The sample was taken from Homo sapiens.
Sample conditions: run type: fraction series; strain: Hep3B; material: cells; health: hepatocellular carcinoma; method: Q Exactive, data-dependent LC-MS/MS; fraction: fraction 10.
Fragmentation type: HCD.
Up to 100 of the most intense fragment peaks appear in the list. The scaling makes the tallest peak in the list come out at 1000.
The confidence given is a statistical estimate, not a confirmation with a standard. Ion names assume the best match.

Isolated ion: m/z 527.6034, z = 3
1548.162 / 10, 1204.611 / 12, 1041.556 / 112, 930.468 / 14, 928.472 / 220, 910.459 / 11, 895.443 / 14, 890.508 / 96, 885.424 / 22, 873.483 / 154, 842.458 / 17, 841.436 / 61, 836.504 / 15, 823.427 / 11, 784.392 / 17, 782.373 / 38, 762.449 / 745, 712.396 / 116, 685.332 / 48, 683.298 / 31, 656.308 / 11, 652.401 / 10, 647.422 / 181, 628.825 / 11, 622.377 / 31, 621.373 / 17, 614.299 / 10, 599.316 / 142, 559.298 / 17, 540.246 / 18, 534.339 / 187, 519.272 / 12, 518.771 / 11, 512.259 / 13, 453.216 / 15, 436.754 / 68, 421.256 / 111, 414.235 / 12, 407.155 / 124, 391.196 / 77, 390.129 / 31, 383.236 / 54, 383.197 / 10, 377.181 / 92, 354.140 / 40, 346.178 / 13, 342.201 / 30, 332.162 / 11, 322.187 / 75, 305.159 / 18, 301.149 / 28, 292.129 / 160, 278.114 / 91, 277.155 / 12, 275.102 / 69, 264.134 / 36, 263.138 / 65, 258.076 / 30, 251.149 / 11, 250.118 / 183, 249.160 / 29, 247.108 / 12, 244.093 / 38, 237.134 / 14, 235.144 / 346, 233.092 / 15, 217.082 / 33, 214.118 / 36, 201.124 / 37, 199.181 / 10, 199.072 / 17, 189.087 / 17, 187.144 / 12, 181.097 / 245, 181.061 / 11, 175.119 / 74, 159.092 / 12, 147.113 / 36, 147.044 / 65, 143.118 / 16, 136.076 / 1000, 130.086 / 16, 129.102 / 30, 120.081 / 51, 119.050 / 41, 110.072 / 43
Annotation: 147.113: y1 +K | 383.236: y3 +HV | 599.316: y5 +SE | 712.396: y6 +L | 841.436: y7 +E | 928.472: y8 +S | 1041.556: y9 +L | 1204.611: y10 +Y | 263.138: b2 +YV | 377.181: b3 +N | 540.246: b4 +Y | 129.102: y1-H2O | 130.086: y1-NH3 | 823.427: y7-H2O | 910.459: y8-H2O | 235.144: a2 | 354.140: internal SEH | 391.196: internal NYL | 110.072: immonium H | 136.076: immonium Y
Shortlist:
#1 YVNYLSELSEHVK | 0.99
PTMs: none; Calculated monoisotopic mass: 1579.7882 Da; Error: +0.1 ppm; Intensity explained: 41%; Cleavages seen: 9 of 12; From protein: Rho GTPase-activating protein 1 (ARHGAP1, Q07960); Position in protein: 188-200; Species: Homo sapiens